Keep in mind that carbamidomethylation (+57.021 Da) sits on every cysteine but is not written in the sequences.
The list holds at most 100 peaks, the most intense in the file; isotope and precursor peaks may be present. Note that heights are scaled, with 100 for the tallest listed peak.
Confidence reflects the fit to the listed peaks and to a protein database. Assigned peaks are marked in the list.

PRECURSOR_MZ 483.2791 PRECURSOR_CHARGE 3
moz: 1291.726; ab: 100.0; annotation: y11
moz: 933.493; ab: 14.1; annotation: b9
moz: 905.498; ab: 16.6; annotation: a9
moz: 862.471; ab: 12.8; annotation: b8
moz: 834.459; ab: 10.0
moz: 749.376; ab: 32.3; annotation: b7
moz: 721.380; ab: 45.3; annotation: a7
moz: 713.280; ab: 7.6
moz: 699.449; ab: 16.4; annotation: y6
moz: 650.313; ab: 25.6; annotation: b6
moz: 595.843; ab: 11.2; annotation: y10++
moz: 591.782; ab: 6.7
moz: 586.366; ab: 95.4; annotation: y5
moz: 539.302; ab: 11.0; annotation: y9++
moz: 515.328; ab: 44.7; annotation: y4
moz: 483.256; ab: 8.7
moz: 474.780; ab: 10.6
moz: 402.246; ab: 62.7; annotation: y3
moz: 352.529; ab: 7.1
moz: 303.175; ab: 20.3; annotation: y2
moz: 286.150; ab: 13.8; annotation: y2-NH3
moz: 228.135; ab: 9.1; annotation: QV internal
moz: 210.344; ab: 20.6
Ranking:
1. GVTLEQVLAIVQR, carrying a sodium ion in place of a proton (+21.982 Da) at an undetermined site | 0.90
From protein: Tryptophan synthase alpha chain (trpA, Q8KX32)
Residues: 75-87
Neutral mass: 1446.815 Da

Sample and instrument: The study covers Synechococcus sp. and Picosynechococcus sp. PCC 7002. Recorded for this sample: strain: PCC 7002; material: cells; medium: A+ medium, 37 °C, continuous light; treatment: biotin-phenol 2.5 mM 30 min then H2O2 10 mM 1 min (APEX2 labelling); extract: streptavidin enrichment of biotinylated proteins, on-bead trypsin digest. Proteins were digested with trypsin. The instrument used was Q Exactive HF-X. Multiply charged fragments may be listed at their singly charged m/z, since the data were charge-deconvoluted.